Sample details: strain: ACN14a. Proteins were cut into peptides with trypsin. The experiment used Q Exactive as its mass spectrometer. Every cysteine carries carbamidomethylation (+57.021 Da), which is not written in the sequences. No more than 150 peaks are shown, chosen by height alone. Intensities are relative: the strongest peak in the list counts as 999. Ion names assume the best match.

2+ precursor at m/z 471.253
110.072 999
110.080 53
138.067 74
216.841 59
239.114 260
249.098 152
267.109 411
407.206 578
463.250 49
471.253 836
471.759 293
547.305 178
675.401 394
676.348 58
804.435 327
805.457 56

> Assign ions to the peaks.
110.07 imm(H), 239.11 a2+, 249.10 b2-H2O+, 267.11 b2+, 463.25 y3+, 471.25 precursor++, 471.76 precursor++ isotope, 675.40 y5+, 804.44 y6+

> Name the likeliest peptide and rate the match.
HELVCRK
ID confidence: 0.98
Other possibilities: none found